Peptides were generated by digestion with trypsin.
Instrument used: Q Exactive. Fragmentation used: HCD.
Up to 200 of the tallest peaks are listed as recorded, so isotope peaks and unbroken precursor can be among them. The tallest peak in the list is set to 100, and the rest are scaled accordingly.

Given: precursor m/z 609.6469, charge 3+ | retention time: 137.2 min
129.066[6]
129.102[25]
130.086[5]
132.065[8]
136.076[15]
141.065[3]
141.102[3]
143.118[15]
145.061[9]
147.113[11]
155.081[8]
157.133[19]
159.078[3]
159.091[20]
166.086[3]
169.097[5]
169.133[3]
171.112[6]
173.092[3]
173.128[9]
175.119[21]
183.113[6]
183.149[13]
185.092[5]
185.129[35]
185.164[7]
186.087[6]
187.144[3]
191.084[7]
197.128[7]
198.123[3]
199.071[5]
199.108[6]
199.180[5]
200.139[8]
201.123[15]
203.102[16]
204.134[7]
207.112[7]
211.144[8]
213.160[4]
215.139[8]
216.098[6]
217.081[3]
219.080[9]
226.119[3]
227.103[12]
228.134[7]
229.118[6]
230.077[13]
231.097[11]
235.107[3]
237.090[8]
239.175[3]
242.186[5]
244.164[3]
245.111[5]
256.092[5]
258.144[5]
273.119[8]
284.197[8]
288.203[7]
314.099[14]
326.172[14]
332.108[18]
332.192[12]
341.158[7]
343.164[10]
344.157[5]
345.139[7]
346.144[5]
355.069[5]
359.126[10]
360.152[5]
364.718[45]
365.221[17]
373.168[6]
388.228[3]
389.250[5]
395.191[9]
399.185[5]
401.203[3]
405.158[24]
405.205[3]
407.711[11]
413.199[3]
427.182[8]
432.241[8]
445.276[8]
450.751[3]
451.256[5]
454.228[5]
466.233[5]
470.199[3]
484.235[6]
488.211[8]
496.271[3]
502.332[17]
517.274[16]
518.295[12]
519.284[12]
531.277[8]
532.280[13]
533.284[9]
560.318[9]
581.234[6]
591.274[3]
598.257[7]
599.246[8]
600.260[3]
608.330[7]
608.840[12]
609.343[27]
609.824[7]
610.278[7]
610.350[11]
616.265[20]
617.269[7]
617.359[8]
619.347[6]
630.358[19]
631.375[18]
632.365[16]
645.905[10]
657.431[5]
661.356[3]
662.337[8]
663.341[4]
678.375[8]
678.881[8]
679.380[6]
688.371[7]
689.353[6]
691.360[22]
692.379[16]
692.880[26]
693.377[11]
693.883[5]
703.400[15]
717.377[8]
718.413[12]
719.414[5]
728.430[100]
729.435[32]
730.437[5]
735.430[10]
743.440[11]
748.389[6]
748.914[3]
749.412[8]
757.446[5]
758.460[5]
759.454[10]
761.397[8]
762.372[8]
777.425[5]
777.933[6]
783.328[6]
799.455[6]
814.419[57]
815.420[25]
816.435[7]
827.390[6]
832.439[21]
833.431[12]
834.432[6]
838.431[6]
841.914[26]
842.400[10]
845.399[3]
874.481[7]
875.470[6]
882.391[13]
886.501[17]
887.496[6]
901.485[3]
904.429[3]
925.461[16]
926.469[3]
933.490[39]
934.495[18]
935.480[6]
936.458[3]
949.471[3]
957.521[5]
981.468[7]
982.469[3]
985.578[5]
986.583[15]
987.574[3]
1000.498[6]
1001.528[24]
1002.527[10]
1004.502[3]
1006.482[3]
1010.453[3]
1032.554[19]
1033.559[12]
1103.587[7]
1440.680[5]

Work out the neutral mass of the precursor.
A neutral mass of 1825.919 Da follows from (m/z − 1.00728) × 3.

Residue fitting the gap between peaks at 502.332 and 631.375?
The distance between the peaks is 129.043, which fits the residue mass of glutamate (E), 129.043.

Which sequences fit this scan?
SGQSQQPLDSAPEITLR
Reliability: 99%
Lower-ranked matches: none in contention

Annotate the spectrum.
175.12  y1
288.20  y2
389.25  y3
502.33  y4
631.38  y5
728.43  y6
364.72  y6 2+
886.50  y8
1001.53  y9
145.06  b2
273.12  b3
360.15  b4
488.21  b5
616.27  b6
661.36  y12-H2O 2+
833.43  y15-NH3 2+
256.09  b3-NH3
470.20  b5-H2O
598.26  b6-H2O
599.25  b6-NH3
1010.45  b10-H2O
326.17  PLD internal
344.16  QSQ internal
454.23  QPLD internal
365.22  y6 2+ isotope
617.27  b6 isotope
729.44  y6 isotope
730.44  y6 2nd isotope
1002.53  y9 isotope
Probable co-eluting peptide: LAVTEALSGVEK [z=2] - y1 147.11, b2 185.13, b3 284.20, y6 632.37, y7 703.40, y8 832.44, y9 933.49, y10 1032.55, y11 1103.59